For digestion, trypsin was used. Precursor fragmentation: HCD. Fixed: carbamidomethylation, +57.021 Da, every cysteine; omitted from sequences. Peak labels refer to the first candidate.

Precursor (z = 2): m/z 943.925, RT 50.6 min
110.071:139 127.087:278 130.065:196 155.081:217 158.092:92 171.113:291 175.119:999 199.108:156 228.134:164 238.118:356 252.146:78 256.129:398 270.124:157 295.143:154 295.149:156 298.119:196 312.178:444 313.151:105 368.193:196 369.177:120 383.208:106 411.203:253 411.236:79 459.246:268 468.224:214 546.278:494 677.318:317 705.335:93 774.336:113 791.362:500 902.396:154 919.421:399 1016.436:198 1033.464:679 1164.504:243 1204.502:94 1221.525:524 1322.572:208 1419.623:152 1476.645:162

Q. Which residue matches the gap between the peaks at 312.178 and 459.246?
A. The gap amounts to 147.068; the matching residue is phenylalanine (F) at residue mass 147.068.

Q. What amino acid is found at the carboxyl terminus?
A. R = arginine.

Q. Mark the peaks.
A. 175.12: y1, 312.18: y2, 459.25: y3, 546.28: y4, 677.32: y5, 791.36: y6, 919.42: y7, 1033.46: y8, 1164.50: y9, 1221.53: y10, 1322.57: y11, 1419.62: y12, 1476.65: y13, 298.12: b2, 411.20: b3, 468.22: b4, 158.09: y1-NH3, 295.15: y2-NH3, 774.34: y6-NH3, 902.40: y7-NH3, 1016.44: y8-NH3, 1204.50: y10-NH3, 705.34: b7-H2O, 270.12: a2, 383.21: a3, 127.09: internal-GP-CO, 155.08: internal-GP, 171.11: internal-IG, 199.11: internal-PT, 238.12: internal-GPT-H2O, 256.13: internal-GPT, 313.15: internal-GPTG, 110.07: imm(H)

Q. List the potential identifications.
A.
1) [-17.0265]-QWIGPTGMNQNMSFHR: near certain, 99%